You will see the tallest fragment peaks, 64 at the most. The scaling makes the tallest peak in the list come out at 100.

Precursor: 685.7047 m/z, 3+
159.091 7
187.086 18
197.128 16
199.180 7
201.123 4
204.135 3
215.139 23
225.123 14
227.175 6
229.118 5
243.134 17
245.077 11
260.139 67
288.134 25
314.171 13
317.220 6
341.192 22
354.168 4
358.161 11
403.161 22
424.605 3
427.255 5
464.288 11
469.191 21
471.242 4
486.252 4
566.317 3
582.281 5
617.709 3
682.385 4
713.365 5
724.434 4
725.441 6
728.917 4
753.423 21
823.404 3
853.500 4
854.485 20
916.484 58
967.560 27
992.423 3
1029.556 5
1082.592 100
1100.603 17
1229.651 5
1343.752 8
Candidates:
* ELEDLIIEAIYADIIHGK (confidence 99%)
Molecular formula: C94H151N21O30
Theoretical neutral mass: 2054.0936 Da
Precursor mass error: -0.6 ppm
Intensity explained: 60%
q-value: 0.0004
Protein match: PCI domain-containing protein (NEMVEDRAFT_v1g244366, A7SCT7)
Position in protein: 128-145
Neutral mass: 2054.092 Da
Identified fragments:
159.091 7 n/a
187.086 18 n/a
197.128 16 n/a
199.180 7 internal LI-CO
201.123 4 internal DL-CO
204.135 3 y2
215.139 23 a2
225.123 14 b2-H2O
227.175 6 internal LI
229.118 5 internal DL
243.134 17 b2
245.077 11 internal ED
260.139 67 n/a
288.134 25 n/a
314.171 13 internal IEA
317.220 6 n/a
341.192 22 y3
354.168 4 b3-H2O
358.161 11 internal LED
403.161 22 n/a
424.605 3 n/a
427.255 5 internal IIEA
464.288 11 n/a
469.191 21 b4-H2O
471.242 4 internal LEDL
486.252 4 n/a
566.317 3 n/a
582.281 5 b5-H2O
617.709 3 n/a
682.385 4 y6
713.365 5 b6
724.434 4 n/a
725.441 6 n/a
728.917 4 n/a
753.423 21 y7
823.404 3 n/a
853.500 4 n/a
854.485 20 n/a
916.484 58 y8
967.560 27 n/a
992.423 3 n/a
1029.556 5 y9
1082.592 100 y10-H2O
1100.603 17 y10
1229.651 5 y11
1343.752 8 n/a

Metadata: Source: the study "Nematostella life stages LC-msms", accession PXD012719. The sample was taken from Nematostella vectensis. Digestion protease: trypsin. Measured on Q Exactive. The software merged each recognised isotope cluster into one peak at charge 1.